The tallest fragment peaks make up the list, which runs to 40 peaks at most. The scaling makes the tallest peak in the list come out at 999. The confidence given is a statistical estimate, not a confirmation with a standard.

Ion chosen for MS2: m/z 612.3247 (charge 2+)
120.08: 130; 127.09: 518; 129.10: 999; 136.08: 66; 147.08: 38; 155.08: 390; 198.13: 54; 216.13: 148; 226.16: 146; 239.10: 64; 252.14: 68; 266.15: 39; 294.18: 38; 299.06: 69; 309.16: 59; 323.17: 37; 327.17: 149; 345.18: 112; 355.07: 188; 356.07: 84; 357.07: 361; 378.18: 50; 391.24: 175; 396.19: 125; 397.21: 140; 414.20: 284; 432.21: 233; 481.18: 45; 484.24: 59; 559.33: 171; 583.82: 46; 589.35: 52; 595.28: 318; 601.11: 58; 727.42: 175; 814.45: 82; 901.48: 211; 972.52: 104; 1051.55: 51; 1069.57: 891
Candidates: {"GPPASSPAPAPKF": "99%"}
Modifications: none; Chemical formula: C57H86N14O16; Neutral mass: 1222.635 Da; Order not fixed by the main ion series: P7-A8, P9-A10, K12-F13
Ion assignments:
120.08: 130 (F immonium); 127.09: 518 (a2); 129.10: 999 (unknown); 136.08: 66 (unknown); 147.08: 38 (unknown); 155.08: 390 (b2); 198.13: 54 (unknown); 216.13: 148 (unknown); 226.16: 146 (int. PK); 239.10: 64 (unknown); 252.14: 68 (b3); 266.15: 39 (int. PPA); 294.18: 38 (y2); 299.06: 69 (unknown); 309.16: 59 (unknown); 323.17: 37 (b4); 327.17: 149 (unknown); 345.18: 112 (unknown); 355.07: 188 (unknown); 356.07: 84 (unknown); 357.07: 361 (unknown); 378.18: 50 (unknown); 391.24: 175 (y3); 396.19: 125 (unknown); 397.21: 140 (unknown); 414.20: 284 (unknown); 432.21: 233 (unknown); 481.18: 45 (unknown); 484.24: 59 (unknown); 559.33: 171 (y5); 583.82: 46 (y12²⁺); 589.35: 52 (unknown); 595.28: 318 (unknown); 601.11: 58 (unknown); 727.42: 175 (y7); 814.45: 82 (y8); 901.48: 211 (y9); 972.52: 104 (y10); 1051.55: 51 (unknown); 1069.57: 891 (y11)

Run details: The sample comes from Homo sapiens. The peptides under study were measured in the absence of a protease digestion step. The instrument was Q Exactive.